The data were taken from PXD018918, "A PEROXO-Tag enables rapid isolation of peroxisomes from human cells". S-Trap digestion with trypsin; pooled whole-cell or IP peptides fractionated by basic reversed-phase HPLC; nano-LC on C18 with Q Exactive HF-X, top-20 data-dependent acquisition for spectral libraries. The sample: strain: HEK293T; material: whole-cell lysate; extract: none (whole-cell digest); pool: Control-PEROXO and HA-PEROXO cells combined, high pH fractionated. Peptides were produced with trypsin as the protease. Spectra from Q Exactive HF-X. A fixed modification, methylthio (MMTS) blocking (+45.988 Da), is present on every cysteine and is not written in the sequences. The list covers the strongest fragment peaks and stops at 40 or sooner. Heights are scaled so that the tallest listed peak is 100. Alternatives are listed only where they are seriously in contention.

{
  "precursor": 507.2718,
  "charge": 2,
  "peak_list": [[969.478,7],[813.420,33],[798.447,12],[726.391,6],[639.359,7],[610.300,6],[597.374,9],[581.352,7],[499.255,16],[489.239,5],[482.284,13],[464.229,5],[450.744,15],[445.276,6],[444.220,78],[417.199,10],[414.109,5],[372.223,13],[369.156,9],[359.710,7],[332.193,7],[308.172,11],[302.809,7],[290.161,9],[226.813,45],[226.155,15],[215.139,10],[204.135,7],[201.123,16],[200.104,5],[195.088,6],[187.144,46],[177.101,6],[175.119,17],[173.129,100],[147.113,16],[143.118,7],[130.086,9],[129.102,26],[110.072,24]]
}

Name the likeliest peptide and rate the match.
SLSSGHLQGK (confidence 90%)

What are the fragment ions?
147.113: y1; 204.135: y2; 332.193: y3; 445.276: y4; 639.359: y6; 726.391: y7; 813.420: y8; 201.123: b2; 129.102: y1-H2O; 130.086: y1-NH3; 173.129: a2; 308.172: int(GHL); 110.072: imm. H

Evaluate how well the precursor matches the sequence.
-1.1 ppm, based on a calculated m/z of 507.2724.

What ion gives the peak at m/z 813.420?
m/z 813.420 is identified as y8, representing the last 8 residues (SSGHLQGK), charge 1+.

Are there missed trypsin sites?
None.

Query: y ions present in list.
y1, y2, y3, y4, y6, y7 and y8.